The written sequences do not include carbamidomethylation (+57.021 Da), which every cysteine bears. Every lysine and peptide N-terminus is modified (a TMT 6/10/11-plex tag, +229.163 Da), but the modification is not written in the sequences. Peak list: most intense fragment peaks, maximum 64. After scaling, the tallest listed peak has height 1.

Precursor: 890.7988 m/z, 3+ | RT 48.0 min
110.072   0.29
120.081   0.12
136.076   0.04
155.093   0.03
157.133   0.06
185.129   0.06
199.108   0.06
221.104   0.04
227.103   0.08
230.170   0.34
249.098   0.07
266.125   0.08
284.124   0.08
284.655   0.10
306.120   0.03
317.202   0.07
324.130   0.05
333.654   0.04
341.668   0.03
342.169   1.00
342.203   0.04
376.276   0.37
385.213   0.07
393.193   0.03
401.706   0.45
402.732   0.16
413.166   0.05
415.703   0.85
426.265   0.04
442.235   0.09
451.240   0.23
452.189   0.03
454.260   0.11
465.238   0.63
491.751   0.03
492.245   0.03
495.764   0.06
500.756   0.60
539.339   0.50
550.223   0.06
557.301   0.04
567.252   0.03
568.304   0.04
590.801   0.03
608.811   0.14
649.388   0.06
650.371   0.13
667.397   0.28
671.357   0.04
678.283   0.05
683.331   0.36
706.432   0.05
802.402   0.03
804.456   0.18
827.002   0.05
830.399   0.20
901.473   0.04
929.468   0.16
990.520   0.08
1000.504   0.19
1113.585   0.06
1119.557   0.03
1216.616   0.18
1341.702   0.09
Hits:
  SHNDFVAILDLPEGEHQYK (confidence 0.90)
Mods: only the fixed ones | Elemental formula: C115[13C]8H186N28[15N]2O36 | Theoretical neutral mass: 2669.3855 Da | Measured neutral mass: 2669.375 Da
Peaks accounted for:
b4^2	342.169
b5^2	415.703
b6^2	465.238
b7^2	500.756
y2	539.339
y1	376.276
b4	683.331
tag ion	230.170
imm. H	110.072
y3	667.397
b5	830.399
b7	1000.504
y8	1216.616
y4	804.456
y4^2	402.732
b6	929.468
y8^2	608.811
y3-17	650.371
imm. F	120.081
b2	454.260
b3^2	284.655
b10	1341.702
PE internal	227.103
y6	990.520
HQ internal	266.125
PEG internal	284.124
b1	317.202
AI-28 internal	157.133
PE-28 internal	199.108
y6^2	495.764
b8	1113.585
y3-18	649.388
PEGEH internal	550.223
AI internal	185.129
GEH internal	324.130
PEGEHQ internal	678.283
PEGE internal	413.166
a2	426.265
a6	901.473
ILD internal	342.203
b3	568.304
imm. Y	136.076
b4-17^2	333.654
b8^2	557.301
b10^2	671.357
a5	802.402
y7	1119.557
b7-18^2	491.751
GEH-18 internal	306.120
b7-17^2	492.245
GEHQ internal	452.189

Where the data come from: The sample derives from Mus musculus. Enzyme: trypsin. Instrument: Q Exactive, HCD.